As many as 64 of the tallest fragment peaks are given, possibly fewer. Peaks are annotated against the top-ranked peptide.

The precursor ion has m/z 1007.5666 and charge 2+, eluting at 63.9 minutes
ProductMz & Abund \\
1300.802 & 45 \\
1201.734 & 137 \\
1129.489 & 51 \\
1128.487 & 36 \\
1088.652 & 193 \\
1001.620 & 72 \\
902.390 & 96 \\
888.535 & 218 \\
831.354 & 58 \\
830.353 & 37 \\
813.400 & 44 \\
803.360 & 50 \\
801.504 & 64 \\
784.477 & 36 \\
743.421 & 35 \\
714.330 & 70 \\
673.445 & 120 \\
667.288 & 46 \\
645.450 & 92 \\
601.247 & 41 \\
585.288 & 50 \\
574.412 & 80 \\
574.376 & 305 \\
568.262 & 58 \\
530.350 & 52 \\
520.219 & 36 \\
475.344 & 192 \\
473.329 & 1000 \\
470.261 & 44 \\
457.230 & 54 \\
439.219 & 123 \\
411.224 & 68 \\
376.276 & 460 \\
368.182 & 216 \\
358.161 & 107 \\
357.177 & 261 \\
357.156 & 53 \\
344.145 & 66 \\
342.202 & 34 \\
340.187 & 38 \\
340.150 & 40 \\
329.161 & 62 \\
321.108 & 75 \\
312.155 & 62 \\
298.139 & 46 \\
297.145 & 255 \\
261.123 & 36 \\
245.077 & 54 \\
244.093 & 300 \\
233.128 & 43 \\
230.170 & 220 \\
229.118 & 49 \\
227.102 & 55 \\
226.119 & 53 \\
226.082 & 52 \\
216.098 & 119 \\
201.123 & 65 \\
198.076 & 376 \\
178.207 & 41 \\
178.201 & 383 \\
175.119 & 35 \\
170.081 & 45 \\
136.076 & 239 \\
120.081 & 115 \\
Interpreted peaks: 201.123 = internal IS; 216.098 = a2; 226.082 = b2-H2O; 229.118 = internal LD; 230.170 = intact tag; 244.093 = b2; 245.077 = internal DE; 340.150 = b3-NH3; 342.202 = internal ILD; 344.145 = internal DEV; 357.177 = b3; 358.161 = internal LDE; 376.276 = y1; 457.230 = internal LDEV; 470.261 = b4; 473.329 = y2; 568.262 = b5-NH3; 574.376 = y3; 585.288 = b5; 673.445 = y4; 714.330 = b6; 784.477 = y5-NH3; 801.504 = y5; 813.400 = b7; 888.535 = y6; 1001.620 = y7; 1088.652 = y8; 1201.734 = y9; 1300.802 = y10
Peptide candidates:
- NEILDEVISLSQVTPK[TMT6plex] | 99%
Mods: a TMT 6/10/11-plex tag on K16 | Molecular formula: C86[13C]4H153N20[15N]O30 | Calculated monoisotopic mass: 2013.1197 Da | Precursor error: -0.5 ppm | Matched intensity: 57% | Measured neutral mass: 2013.119 Da

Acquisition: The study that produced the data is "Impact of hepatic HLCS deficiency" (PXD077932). Species sampled: Mus musculus. The digestion used trypsin. Mass spectrometer Orbitrap Fusion Lumos, fragmentation HCD.